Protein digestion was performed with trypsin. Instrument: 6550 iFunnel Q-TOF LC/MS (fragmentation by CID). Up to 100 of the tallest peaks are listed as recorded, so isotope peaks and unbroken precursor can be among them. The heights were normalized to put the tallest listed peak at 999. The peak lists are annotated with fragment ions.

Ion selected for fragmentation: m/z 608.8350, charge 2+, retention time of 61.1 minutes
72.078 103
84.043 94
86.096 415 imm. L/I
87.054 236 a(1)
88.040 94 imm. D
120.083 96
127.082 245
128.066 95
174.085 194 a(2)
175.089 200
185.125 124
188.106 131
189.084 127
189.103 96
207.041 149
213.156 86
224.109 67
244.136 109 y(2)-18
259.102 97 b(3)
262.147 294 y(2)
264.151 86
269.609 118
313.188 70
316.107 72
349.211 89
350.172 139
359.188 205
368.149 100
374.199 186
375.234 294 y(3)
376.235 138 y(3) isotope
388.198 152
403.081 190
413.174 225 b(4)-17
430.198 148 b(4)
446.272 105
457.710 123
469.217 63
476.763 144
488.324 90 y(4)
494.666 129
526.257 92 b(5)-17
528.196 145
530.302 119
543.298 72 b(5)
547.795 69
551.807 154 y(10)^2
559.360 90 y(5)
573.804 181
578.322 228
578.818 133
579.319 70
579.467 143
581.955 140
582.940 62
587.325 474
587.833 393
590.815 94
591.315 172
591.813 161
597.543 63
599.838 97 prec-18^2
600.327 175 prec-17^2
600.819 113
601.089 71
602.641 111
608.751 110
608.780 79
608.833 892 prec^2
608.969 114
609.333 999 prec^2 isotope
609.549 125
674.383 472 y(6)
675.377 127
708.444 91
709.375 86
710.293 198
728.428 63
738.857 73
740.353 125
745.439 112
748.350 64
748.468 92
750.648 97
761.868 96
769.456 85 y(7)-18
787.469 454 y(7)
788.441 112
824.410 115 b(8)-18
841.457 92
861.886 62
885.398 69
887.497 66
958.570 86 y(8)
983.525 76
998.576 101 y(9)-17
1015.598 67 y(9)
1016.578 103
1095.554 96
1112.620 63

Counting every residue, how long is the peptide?
Residues: 11.

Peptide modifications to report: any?
Yes - carbamylation on K4.

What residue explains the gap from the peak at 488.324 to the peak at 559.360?
Here the gap is 71.036, a match for alanine (A) with its residue mass of 71.037.

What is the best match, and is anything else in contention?
NSGK[+43.0058]LDALLSR (0.90)

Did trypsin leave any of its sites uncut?
None were missed.